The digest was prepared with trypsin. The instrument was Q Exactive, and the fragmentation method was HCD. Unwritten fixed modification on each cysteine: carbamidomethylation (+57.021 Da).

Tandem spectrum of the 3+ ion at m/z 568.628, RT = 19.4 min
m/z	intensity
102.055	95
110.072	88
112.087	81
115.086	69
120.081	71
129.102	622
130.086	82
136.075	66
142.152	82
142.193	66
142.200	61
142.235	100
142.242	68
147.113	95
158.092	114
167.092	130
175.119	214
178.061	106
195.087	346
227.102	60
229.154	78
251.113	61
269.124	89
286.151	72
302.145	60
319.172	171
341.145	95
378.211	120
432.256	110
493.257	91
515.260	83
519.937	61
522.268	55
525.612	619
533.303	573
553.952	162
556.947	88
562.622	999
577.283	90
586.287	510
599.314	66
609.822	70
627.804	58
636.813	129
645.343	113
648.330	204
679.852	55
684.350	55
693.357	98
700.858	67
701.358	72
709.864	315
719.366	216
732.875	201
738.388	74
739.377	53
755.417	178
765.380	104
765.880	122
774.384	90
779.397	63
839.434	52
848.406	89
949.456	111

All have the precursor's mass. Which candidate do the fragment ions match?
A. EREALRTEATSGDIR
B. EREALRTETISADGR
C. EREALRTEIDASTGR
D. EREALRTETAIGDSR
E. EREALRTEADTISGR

Answer: E

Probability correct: 99%
Fragment annotation: a1 at 102.055, Imm-R-NH3 at 112.087, y1-NH3 at 158.092, y1 at 175.119, b2-NH3 at 269.124, b2 at 286.151, y3-NH3 at 302.145, y3 at 319.172, b6 2+ at 378.211, y4 at 432.256, b8 2+ at 493.257, y14 3+ at 525.612, y5 at 533.303, precursor-H2O 3+ at 562.622, b10-H2O 2+ at 577.283, b10 2+ at 586.287, b5 at 599.314, y11 2+ at 609.822, b11-H2O 2+ at 627.804, b11 2+ at 636.813, y12 2+ at 645.343, y6 at 648.330, b12-H2O 2+ at 684.350, b12 2+ at 693.357, y13-H2O 2+ at 700.858, y7-H2O at 701.358, y13 2+ at 709.864, y7 at 719.366, b6-NH3 at 738.388, b6 at 755.417, b14 2+ at 765.380, b14 2+ isotope at 765.880, y14-NH3 2+ at 779.397, b7-NH3 at 839.434, y8 at 848.406, y9 at 949.456